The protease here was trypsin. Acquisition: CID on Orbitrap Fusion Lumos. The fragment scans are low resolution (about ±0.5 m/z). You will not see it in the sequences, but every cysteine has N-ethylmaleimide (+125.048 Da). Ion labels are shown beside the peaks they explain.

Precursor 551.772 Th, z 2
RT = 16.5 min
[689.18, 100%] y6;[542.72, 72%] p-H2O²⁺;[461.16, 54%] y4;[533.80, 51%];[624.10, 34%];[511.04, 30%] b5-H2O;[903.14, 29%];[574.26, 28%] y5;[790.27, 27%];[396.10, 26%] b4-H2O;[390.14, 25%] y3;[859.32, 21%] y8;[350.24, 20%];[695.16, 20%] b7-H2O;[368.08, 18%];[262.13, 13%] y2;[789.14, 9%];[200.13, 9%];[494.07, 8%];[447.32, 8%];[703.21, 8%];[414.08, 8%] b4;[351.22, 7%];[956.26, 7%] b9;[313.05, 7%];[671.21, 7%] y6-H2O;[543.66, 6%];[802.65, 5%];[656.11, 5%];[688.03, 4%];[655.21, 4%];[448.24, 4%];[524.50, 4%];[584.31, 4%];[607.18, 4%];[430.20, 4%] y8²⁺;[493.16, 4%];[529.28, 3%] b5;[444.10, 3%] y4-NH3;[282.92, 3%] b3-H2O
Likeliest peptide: ENGIDLAQDK (99%)
PTMs: none
Formula: C45H75N13O19
Matched intensity: 60%
Bond coverage: 7 of 9
Precursor neutral mass: 1101.529 Da
Residues the ladder does not order: E1-N2, G3-I4